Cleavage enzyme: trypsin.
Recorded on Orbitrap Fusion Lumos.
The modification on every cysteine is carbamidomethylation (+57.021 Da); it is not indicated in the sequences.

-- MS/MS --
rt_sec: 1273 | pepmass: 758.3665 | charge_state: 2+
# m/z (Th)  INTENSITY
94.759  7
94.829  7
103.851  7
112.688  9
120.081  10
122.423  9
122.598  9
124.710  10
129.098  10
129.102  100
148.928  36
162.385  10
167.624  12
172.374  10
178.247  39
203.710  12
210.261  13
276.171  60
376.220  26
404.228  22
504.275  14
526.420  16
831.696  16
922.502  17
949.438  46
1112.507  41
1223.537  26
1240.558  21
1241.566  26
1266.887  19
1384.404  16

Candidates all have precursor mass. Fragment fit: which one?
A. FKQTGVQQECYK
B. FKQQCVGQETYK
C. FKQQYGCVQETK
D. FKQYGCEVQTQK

The answer is D.

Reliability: 99%
Assignments: 376.220 is y3; 504.275 is y4; 949.438 is y8; 1112.507 is y9; 1240.558 is y10; 276.171 is b2; 404.228 is b3; 1241.566 is b10; 129.102 is y1-18; 1223.537 is b10-18; 120.081 is imm(F)